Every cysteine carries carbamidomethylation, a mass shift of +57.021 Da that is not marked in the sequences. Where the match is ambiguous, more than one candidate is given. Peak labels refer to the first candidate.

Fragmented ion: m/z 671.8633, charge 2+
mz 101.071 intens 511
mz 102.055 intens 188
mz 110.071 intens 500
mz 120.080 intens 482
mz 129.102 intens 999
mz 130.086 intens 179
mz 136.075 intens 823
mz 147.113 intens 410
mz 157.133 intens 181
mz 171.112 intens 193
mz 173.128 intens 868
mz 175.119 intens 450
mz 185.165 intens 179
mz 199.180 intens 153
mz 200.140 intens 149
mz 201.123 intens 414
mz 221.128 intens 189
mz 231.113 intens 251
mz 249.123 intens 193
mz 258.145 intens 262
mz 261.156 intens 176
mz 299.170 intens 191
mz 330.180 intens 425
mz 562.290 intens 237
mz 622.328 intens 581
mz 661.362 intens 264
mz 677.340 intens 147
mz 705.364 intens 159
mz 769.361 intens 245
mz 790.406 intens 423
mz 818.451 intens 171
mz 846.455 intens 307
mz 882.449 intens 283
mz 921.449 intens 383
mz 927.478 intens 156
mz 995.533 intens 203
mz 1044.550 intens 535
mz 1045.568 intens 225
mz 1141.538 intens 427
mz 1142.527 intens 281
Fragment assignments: 147.11 y1 +K, 622.33 y6, 769.36 y7 +M[Oxidation], 882.45 y8 +L, 995.53 y9 +L, 249.12 b2 +FT, 818.45 b7, 129.10 y1-H2O, 130.09 y1-NH3, 705.36 y7-CH4SO, 231.11 b2-H2O, 330.18 b3-H2O, 221.13 a2, 110.07 imm H, 120.08 imm F
Matches: {"FTVLLM[Oxidation]PSGPHK": "99%"}
Modifications: oxidation on M6 | Formula: C62H99N15O16S | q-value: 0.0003 | Protein: Peptidase M24 domain-containing protein (A0A7M7Q978) | Position in protein: 319-330 | Precursor neutral mass: 1341.712 Da | Stretches of unproven order: F1-T2, S8-H11
Likely interfering peptide: SIGYMEVSSVNR, charge 2, m/z 671.33; its peaks: 175.12 y1, 201.12 b2, 258.15 b3, 562.29 y5, 661.36 y6, 790.41 y7, 921.45 y8

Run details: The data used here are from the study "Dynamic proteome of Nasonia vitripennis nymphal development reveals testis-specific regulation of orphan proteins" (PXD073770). Organism(s): Nasonia vitripennis. For digestion, trypsin was used. MS used: Q Exactive HF.